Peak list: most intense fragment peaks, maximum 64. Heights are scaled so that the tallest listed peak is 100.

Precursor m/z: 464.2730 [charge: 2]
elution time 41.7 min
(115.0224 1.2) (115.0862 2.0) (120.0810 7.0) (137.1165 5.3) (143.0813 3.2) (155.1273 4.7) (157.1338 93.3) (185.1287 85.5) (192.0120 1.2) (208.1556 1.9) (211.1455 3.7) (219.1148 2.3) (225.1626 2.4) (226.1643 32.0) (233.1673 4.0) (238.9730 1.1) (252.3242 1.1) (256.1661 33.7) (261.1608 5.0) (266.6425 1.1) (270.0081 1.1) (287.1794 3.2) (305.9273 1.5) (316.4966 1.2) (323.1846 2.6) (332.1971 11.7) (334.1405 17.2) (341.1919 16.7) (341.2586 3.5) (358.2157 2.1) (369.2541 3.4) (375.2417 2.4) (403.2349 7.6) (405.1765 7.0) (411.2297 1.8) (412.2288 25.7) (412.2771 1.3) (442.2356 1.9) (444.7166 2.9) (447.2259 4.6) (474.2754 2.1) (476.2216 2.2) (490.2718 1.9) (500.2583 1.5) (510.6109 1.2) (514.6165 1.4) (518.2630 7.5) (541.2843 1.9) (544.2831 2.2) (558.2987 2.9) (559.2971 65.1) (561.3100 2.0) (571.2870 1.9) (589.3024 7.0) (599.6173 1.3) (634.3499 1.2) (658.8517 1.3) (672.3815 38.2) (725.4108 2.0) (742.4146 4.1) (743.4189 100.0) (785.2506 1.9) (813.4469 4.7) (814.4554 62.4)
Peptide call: LAALFADAK(+8) 99%
Mods: a heavy SILAC label on K9; Theoretical neutral mass: 926.5317 Da; Bond coverage: 8 of 8; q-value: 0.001; From protein: Isochorismate synthase EntC (entC, P0AEJ3); Protein positions: 57-65; Protein's organism: Escherichia coli; Measured neutral mass: 926.531 Da; Order not shown by the fragments: none
Peaks accounted for: 115.09 is internal AA-CO, 120.08 is immonium F, 137.12 is y_1-H2O, 143.08 is internal AA, 155.13 is y_1, 157.13 is a_2, 185.13 is b_2, 208.16 is y_2-H2O, 219.11 is internal FA, 226.16 is y_2, 233.17 is internal LF-CO, 256.17 is b_3, 261.16 is internal LF, 323.18 is y_3-H2O, 332.20 is internal ALF, 334.14 is internal FAD, 341.19 is y_3, 341.26 is a_4, 369.25 is b_4, 403.23 is internal AALF, 405.18 is internal FADA, 412.23 is y_4, 447.23 is internal LFAD, 541.28 is y_5-H2O, 559.30 is y_5, 672.38 is y_6, 725.41 is y_7-H2O, 743.42 is y_7, 814.46 is y_8

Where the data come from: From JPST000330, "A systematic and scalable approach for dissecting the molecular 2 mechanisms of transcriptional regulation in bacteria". Source species: Escherichia coli. Proteins were digested with trypsin. Acquisition: HCD on LTQ Orbitrap Elite.